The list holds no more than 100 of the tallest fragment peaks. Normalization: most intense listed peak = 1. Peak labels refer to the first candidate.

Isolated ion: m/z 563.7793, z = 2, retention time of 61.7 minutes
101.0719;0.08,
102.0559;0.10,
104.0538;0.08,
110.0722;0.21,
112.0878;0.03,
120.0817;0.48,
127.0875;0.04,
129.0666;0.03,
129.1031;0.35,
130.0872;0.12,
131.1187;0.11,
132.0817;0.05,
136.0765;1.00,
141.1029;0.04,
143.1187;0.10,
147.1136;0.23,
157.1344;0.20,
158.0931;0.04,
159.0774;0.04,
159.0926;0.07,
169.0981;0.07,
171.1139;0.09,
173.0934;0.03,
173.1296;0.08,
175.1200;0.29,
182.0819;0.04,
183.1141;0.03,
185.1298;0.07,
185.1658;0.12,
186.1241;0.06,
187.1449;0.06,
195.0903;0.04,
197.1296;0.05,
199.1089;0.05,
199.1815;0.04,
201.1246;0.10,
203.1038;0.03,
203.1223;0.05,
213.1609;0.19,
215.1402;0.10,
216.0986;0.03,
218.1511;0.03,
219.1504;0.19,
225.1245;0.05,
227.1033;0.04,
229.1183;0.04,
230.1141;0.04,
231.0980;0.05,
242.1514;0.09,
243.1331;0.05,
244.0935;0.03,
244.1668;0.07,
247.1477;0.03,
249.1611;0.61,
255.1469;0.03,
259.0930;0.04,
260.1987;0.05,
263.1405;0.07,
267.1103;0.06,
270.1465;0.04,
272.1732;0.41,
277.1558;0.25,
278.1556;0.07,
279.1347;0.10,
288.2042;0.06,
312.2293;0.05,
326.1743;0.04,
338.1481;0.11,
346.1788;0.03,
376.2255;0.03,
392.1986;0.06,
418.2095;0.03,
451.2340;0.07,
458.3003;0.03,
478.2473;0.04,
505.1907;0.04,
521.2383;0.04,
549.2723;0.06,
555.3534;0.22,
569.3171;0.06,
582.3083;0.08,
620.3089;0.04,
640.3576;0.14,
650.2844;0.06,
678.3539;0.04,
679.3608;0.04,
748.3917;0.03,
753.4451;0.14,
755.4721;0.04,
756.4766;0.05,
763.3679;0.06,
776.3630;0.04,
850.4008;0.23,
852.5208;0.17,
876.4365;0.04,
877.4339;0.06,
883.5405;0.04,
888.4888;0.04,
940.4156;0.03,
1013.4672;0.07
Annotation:
147.1136: y1+ +K
278.1556: y2+ +M
392.1986: y3+ +N
521.2383: y4+ +E
650.2844: y5+ +E
763.3679: y6+ +L
850.4008: y7+ +S
1013.4672: y8+ +Y
277.1558: b2+ +IY
129.1031: y1-H2O+
130.0872: y1-NH3+
346.1788: b3-H2O+
249.1611: a2+
102.0559: E immonium
104.0538: M immonium
136.0765: Y immonium
Rank 1: IYSLEENMK
Reliability: 99%
Mass error: +5.7 ppm | Share of listed intensity explained: 34% | Bond coverage: 8 of 8 | Protein: L-2-hydroxyglutarate dehydrogenase, mitochondrial (CAALFM_C106720CA, A0A1D8PDW7) | Location: 349-357 | Protein's organism: Candida albicans | Measured neutral mass: 1125.544 Da

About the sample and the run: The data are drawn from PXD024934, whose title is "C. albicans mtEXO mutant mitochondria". Material from Candida albicans was analysed. Recorded for this sample: material: isolated mitochondria; extract: FASP trypsin digest. Proteins were digested with trypsin. The peptide ions were fragmented by HCD; the mass spectrometer was LTQ Orbitrap Elite.